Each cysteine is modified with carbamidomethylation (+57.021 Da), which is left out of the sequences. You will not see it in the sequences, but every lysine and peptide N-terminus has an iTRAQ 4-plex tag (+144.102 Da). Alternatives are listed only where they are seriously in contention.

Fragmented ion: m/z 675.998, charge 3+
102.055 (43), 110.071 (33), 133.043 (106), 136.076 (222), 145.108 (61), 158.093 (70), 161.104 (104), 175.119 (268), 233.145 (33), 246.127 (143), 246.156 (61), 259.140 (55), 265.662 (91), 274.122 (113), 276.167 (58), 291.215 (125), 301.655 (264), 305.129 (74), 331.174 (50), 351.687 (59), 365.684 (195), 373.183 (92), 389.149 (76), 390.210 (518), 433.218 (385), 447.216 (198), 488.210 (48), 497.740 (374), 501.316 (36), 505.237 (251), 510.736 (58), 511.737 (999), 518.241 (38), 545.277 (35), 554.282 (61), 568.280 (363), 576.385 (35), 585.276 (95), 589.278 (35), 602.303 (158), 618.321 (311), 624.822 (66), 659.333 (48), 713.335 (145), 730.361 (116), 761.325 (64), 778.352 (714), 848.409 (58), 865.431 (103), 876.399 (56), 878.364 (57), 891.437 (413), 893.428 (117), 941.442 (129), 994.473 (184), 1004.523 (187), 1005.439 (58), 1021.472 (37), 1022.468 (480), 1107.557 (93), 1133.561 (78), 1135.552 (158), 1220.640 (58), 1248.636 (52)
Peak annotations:
y1 +R	175.119
y2 +T	276.167
y3 +N	390.210
y4 +D	505.237
y5 +L	618.321
y6 +C	778.352
y7 +L	891.437
y8 +L	1004.523
y9 +E	1133.561
y13 2+	848.409
b2 +AD	331.174
b4 +RD	602.303
b4 2+	301.655
b5 +Q	730.361
b5 2+	365.684
b6 +Y	893.428
b6 2+	447.216
b7 +E	1022.468
b7 2+	511.737
b8 +L	1135.552
b8 2+	568.280
b9 +L	1248.636
b9 2+	624.822
y1-NH3	158.093
y2-NH3	259.140
y3-NH3	373.183
y4-NH3	488.210
y6-NH3	761.325
b4-NH3	585.276
b5-NH3	713.335
b6-NH3	876.399
b7-NH3	1005.439
a6	865.431
a7	994.473
a8	1107.557
a9	1220.640
int(LC-CO)	246.127
int(LC)	274.122
int(CLD)	389.149
imm. E	102.055
imm. C(cam)	133.043
imm. Y	136.076
whole tag	145.108
Best hit: ADRDQYELLCLDNTR (confidence 99%)
Mods: only the fixed ones
Monoisotopic mass: 2024.9707 Da
Share of listed intensity explained: 81%
Bonds covered: 12 of 14
Organism: Mus musculus
Precursor neutral mass: 2024.972 Da
Order not fixed by the main ion series: A1-D2, R3-D4

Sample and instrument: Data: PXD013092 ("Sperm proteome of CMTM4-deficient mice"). Sample species: Mus musculus. Conditions of this sample: material: sperm; itraq mix: Cmtm4 knockout and wild type. Proteins were proteolysed with trypsin. The spectra were recorded on Q Exactive.